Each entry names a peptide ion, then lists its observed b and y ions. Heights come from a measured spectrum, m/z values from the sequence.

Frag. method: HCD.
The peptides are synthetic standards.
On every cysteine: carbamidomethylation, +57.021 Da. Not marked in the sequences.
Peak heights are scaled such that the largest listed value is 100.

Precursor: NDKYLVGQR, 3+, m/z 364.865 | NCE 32
152.0924=0.4 y_2^2+
175.1190=75.1 y_1
180.6031=0.6 y_3^2+
230.0771=2.6 b_2
303.1775=6.3 y_2
317.6634=0.7 b_5^2+
358.1721=7.3 b_3
360.1990=100.0 y_3
367.1976=2.2 b_6^2+
432.2585=4.8 y_7^2+
459.2674=38.1 y_4
521.2354=18.7 b_4
572.3515=8.1 y_5
634.3195=12.1 b_5
735.4148=5.8 y_6
863.5098=0.5 y_7

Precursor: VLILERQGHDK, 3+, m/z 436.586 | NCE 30
147.1128=9.3 y_1
213.1598=16.7 b_2
262.1397=12.1 y_2
326.2438=0.5 b_3
370.6935=2.8 y_6^2+
399.1987=1.7 y_3
435.2148=5.0 y_7^2+
456.2201=1.8 y_4
491.7569=34.4 y_8^2+
548.2989=100.0 y_9^2+
584.2787=1.7 y_5
604.8409=40.1 y_10^2+
740.3798=3.9 y_6
869.4224=7.4 y_7
982.5065=9.9 y_8

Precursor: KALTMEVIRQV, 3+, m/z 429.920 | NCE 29
118.0863=100.0 y_1
200.1394=2.1 b_2
246.1448=2.4 y_2
258.1686=4.5 y_4^2+
273.1594=2.0 b_5^2+
307.7029=5.2 y_5^2+
313.2234=6.0 b_3
337.6807=1.8 b_6^2+
372.2242=0.7 y_6^2+
402.2459=37.5 y_3
414.2711=27.7 b_4
515.3300=89.5 y_4
521.8075=4.6 b_9^2+
545.3116=32.6 b_5
585.8368=5.3 b_10^2+
614.3984=54.4 y_5
674.3542=46.5 b_6
743.4410=19.8 y_6
773.4226=7.8 b_7

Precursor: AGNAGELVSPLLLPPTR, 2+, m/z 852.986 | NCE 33
129.0659=1.9 b_2
175.1190=2.5 y_1
243.1088=19.7 b_3
314.1459=8.9 b_4
373.2194=3.6 y_3
453.7922=0.4 y_8^2+
470.2722=98.1 y_4
500.2100=8.3 b_6
583.3562=15.4 y_5
613.2940=8.2 b_7
696.4403=3.8 y_6
712.3624=4.8 b_8
799.3945=2.9 b_9
809.5244=1.6 y_7
906.5771=55.1 y_8
993.6091=100.0 y_9
1009.5313=1.1 b_11
1092.6776=59.7 y_10
1122.6154=1.7 b_12
1205.7616=31.4 y_11
1235.6995=0.6 b_13
1334.8042=9.7 y_12
1391.8257=22.2 y_13
1462.8628=2.3 y_14

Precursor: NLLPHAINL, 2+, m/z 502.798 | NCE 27
132.1019=12.9 y_1
228.1343=63.1 b_2
246.1448=16.4 y_2
288.1686=0.5 b_5^2+
323.6872=2.1 b_6^2+
341.2183=36.4 b_3
359.2289=0.9 y_3
380.2292=1.9 b_7^2+
389.2345=3.0 y_7^2+
430.2660=1.9 y_4
437.2507=3.3 b_8^2+
445.7766=2.2 y_8^2+
567.3250=20.9 y_5
575.3300=2.1 b_5
646.3671=24.2 b_6
664.3777=100.0 y_6
759.4512=19.0 b_7
777.4617=86.2 y_7
873.4941=13.6 b_8
890.5458=2.5 y_8

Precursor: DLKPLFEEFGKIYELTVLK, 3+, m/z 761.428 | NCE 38
147.1128=92.8 y_1
229.1183=14.4 b_2
260.1969=100.0 y_2
357.2133=7.3 b_3
359.2653=32.7 y_3
454.2660=5.8 b_4
460.3130=28.0 y_4
553.8446=1.9 y_9^2+
567.3501=8.5 b_5
573.3970=19.6 y_5
582.3553=2.0 y_10^2+
655.8896=2.9 y_11^2+
702.4396=13.7 y_6
709.3900=2.1 b_12^2+
714.4185=7.8 b_6
720.4109=6.6 y_12^2+
784.9321=6.0 y_13^2+
843.4611=5.9 b_7
858.4664=6.9 y_14^2+
865.5029=33.0 y_7
963.5348=10.7 y_16^2+
972.5037=6.5 b_8
978.5870=16.5 y_8
1106.6820=3.1 y_9
1163.7035=11.5 y_10
1176.5935=3.0 b_10
1310.7719=7.5 y_11
1439.8145=6.9 y_12
1568.8571=6.6 y_13